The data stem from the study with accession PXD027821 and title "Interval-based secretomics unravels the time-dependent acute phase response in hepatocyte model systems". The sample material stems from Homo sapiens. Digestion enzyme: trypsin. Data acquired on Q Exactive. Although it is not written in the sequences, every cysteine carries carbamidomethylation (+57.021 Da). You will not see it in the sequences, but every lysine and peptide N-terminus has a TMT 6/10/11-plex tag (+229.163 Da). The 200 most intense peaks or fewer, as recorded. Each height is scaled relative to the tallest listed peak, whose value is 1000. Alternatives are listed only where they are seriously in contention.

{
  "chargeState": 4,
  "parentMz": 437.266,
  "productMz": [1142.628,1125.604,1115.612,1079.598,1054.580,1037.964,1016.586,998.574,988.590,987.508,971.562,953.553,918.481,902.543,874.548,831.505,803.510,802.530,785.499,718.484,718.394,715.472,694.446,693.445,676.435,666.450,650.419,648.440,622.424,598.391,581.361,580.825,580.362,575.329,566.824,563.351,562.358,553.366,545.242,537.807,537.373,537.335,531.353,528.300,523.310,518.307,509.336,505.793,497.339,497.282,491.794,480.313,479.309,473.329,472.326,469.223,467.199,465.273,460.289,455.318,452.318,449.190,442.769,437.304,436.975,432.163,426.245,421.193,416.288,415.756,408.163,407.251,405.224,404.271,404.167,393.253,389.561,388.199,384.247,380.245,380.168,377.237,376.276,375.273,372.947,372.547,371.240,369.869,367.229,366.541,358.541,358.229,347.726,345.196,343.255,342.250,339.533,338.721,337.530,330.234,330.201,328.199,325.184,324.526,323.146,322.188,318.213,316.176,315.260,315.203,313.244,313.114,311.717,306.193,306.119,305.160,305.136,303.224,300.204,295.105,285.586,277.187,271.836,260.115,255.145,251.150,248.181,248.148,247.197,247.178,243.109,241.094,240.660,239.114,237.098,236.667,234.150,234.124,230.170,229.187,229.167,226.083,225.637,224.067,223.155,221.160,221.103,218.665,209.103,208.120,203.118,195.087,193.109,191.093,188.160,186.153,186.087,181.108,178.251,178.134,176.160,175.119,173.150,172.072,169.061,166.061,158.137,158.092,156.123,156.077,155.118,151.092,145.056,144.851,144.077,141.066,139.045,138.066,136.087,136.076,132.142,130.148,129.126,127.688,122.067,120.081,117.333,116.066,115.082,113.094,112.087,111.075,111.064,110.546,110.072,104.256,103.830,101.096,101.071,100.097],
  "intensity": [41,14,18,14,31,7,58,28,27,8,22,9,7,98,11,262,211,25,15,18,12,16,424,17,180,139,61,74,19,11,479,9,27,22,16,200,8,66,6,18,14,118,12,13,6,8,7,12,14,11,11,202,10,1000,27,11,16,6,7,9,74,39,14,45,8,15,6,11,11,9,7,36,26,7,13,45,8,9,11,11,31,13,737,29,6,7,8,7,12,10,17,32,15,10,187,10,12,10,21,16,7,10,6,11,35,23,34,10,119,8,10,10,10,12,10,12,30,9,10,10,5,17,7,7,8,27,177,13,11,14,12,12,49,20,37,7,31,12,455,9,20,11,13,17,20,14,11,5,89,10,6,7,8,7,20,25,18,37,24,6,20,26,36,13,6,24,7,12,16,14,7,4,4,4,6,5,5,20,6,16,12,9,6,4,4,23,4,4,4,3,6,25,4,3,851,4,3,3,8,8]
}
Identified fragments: [(376.276, "y1 +K"), (473.329, "y2 +P"), (343.255, "b1 +I"), (480.313, "b2 +H"), (240.660, "b2 2+"), (581.361, "b3 +T"), (694.446, "b4 +I"), (347.726, "b4 2+"), (831.505, "b5 +H"), (902.543, "b6 +A"), (1016.586, "b7 +N"), (339.533, "b7 3+"), (358.541, "b8 3+ +G"), (580.825, "b9 2+ +S"), (455.318, "y2-H2O"), (563.351, "b3-H2O"), (676.435, "b4-H2O"), (338.721, "b4-H2O 2+"), (407.251, "b5-H2O 2+"), (442.769, "b6-H2O 2+"), (998.574, "b7-H2O"), (528.300, "b8-H2O 2+"), (1142.628, "b9-H2O"), (315.260, "a1"), (452.318, "a2"), (553.366, "a3"), (666.450, "a4"), (803.510, "a5"), (874.548, "a6"), (988.590, "a7"), (144.077, "internal NG-CO"), (158.092, "internal AN-CO"), (172.072, "internal NG"), (181.108, "internal HA-CO"), (186.087, "internal AN"), (209.103, "internal HA"), (221.103, "internal HT-H2O"), (223.155, "internal IH-CO"), (239.114, "internal HT"), (243.109, "internal ANG"), (251.150, "internal IH"), (322.188, "internal IHA"), (323.146, "internal HAN"), (380.168, "internal HANG"), (110.072, "immonium H"), (230.170, "whole tag"), (129.126, "tag reporter"), (130.148, "tag reporter"), (111.075, "immonium H isotope")]
Ranked matches: {"IHTIHANGSLPK": "almost certain"}
Chemical formula: C73[13C]8H134N20[15N]2O20
Share of listed intensity explained: 73%
Cleavages seen: 11 of 11
Source protein: Ethanolamine kinase 2 (ETNK2, Q9NVF9)
Location: 182-193
Species: Homo sapiens
Measured neutral mass: 1745.035 Da
Order taken from the database: none